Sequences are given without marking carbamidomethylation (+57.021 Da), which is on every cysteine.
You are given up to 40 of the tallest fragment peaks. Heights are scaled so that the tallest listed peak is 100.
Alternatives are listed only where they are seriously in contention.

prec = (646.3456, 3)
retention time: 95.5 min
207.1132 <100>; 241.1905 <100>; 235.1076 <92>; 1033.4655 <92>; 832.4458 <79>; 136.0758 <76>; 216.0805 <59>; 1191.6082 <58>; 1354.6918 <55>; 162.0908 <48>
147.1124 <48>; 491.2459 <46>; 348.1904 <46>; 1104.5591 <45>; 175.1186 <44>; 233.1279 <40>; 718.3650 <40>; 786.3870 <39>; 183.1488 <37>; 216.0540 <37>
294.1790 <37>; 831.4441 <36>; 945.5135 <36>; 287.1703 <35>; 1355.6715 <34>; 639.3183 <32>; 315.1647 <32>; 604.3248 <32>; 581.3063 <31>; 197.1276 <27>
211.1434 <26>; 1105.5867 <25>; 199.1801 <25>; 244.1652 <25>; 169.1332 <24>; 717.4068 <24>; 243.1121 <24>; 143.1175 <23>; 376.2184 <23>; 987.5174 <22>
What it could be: {"[Acetyl]-ILGSGIYSSSVLHGMVFK": "low"}
Measured neutral mass: 1936.015 Da
Peaks accounted for: a2 241.1905, imm Y 136.0758, y11 1191.6082, y12 1354.6918, y1 147.1124, y6 718.3650, y2 294.1790, y7 831.4441, int. LGSG 315.1647, y5 581.3063, y3^2 197.1276, y3-NH3 376.2184

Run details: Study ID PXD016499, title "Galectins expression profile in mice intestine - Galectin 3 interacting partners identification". Taxonomy: Mus musculus. Conditions of this sample: strain: C57BL/6; material: jejunum enterocytes. Digestion was done with trypsin. Fragmentation | HCD.